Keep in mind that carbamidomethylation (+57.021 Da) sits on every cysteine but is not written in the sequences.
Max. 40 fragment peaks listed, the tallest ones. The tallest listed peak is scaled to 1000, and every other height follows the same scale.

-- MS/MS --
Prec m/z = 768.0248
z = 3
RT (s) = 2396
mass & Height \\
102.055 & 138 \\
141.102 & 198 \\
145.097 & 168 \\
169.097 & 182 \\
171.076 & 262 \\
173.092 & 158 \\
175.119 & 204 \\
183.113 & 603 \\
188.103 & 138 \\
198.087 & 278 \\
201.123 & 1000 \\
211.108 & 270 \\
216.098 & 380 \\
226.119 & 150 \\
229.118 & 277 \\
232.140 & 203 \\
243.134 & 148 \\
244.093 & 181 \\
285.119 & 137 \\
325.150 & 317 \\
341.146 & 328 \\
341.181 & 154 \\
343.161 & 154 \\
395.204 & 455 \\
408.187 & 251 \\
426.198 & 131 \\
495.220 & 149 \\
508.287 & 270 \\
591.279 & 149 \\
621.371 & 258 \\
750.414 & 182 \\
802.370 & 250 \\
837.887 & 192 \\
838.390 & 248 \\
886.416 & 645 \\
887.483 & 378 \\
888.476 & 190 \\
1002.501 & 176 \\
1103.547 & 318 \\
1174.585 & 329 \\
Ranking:
1. EVNTSPAGDQEATDHELIYGR (confidence 99%)
Modified residues: none
Theoretical neutral mass: 2301.0509 Da
Error: +0.7 ppm
Share of listed intensity explained: 80%
Bonds covered: 14 of 20
Residues the ladder does not order: E1-V2, T4-S5, G8-E11, D14-H15
Fragment ions: 175.119 (y1) | 232.140 (y2) | 395.204 (y3) | 508.287 (y4) | 621.371 (y5) | 750.414 (y6) | 1002.501 (y8) | 1103.547 (y9) | 1174.585 (y10) | 802.370 (y14^2) | 837.887 (y15^2) | 886.416 (y16^2) | 229.118 (b2) | 343.161 (b3) | 211.108 (b2-H2O) | 325.150 (b3-H2O) | 426.198 (b4-H2O) | 102.055 (a1) | 201.123 (a2) | 141.102 (PA-CO internal) | 145.097 (AT-CO internal) | 169.097 (PA internal) | 173.092 (AT internal) | 188.103 (NT-CO internal) | 198.087 (NT-H2O internal) | 216.098 (NT internal) | 226.119 (PAG internal) | 243.134 (EL internal) | 244.093 (DQ internal) | 341.146 (PAGD internal) | 495.220 (DHEL internal) | 838.390 (y15^2 iso1)

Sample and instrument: The analysed material came from Synechococcus elongatus PCC 7942 = FACHB-805. Digested with trypsin. Source instrument: Q Exactive.